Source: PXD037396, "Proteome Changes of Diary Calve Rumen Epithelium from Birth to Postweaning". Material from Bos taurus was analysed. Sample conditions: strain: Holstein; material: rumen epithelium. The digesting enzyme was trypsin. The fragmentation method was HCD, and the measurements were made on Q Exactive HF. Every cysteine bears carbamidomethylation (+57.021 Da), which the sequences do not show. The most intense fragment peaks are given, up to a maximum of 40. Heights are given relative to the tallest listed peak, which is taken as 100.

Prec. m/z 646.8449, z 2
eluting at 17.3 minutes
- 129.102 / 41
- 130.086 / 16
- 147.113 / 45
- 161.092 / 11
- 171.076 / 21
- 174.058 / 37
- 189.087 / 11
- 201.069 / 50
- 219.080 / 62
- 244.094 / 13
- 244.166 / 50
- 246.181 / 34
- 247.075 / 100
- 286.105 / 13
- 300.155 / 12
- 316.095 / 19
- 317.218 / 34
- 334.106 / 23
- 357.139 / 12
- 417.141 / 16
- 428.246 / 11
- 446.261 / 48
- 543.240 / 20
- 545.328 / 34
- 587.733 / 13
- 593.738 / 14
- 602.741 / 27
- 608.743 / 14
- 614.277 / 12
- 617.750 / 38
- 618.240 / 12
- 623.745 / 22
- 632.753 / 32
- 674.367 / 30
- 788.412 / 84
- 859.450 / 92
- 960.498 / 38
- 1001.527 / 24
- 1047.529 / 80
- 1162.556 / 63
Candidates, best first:
1. YKNEALGVGDVK (fairly confident, 90%)
Modified residues: none
Calculated mass: 1291.6772 Da
Precursor mass error: -1.5 ppm
Matched intensity: 18%
Bond coverage: 3 of 11
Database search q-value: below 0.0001
Precursor neutral mass: 1291.675 Da
Stretches of unproven order: Y1-K2, N3-D10
Marked peaks:
* 1047.529 = b10
* 147.113 = y1
* 129.102 = y1-18
* 246.181 = y2
* 1001.527 = y10
* 130.086 = y1-17
Probably mixed in: MDSTANEVEAVK, charge 2, m/z 647.30; its peaks: b2 247.075, y3 317.218, b3 334.106, y4 446.261, y5 545.328, y6 674.367, y7 788.412, y8 859.450, y9 960.498, y11 1162.556